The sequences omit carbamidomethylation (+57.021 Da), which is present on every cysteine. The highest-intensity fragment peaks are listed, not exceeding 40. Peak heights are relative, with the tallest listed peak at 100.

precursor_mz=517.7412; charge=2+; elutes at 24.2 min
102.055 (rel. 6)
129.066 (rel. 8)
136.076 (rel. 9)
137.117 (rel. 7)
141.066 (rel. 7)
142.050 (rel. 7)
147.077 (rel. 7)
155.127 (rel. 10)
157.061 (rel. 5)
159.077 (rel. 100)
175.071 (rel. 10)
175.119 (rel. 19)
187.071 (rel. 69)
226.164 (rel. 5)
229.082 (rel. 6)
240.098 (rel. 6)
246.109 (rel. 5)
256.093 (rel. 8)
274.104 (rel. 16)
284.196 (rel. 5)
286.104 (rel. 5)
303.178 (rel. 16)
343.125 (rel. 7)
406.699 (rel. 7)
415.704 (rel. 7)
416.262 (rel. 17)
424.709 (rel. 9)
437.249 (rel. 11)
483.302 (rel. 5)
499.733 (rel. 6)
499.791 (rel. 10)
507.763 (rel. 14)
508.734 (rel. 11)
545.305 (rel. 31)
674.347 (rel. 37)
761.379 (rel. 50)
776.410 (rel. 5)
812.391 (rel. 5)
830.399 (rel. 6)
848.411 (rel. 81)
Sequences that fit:
#1 N[Deamidated]ASSEEIQR (prob. 99%)
Elemental formula: C40H67N13O19; Mass error: +0.2 ppm; From protein: Nuclear RNA export factor 1 (NXF1, Q9UBU9); Neutral mass: 1033.468 Da; Stretches of unproven order: N1-A2
Annotated peaks:
ion	m/z
E immonium	102.06
internal SS-CO	147.08
internal SS-H2O	157.06
a2+	159.08
internal SS	175.07
y1+	175.12
b2+	187.07
a3+	246.11
b3-H2O+	256.09
b3+	274.10
y2+	303.18
b4-H2O+	343.13
y7-H2O++	415.70
y3+	416.26
y7++	424.71
prec-H2O++	508.73
y4+	545.31
y5+	674.35
y6+	761.38
y7-H2O+	830.40
y7+	848.41

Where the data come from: The sample was prepared from Homo sapiens. Experimental condition: material: cells; strain: 143B.TK- and its rho0 derivative (mixed); method: SILAC labelling, Q Exactive; silac mix: rho0 cells versus parental 143B.TK- cells. The proteins underwent trypsin digestion. Fragmentation | HCD.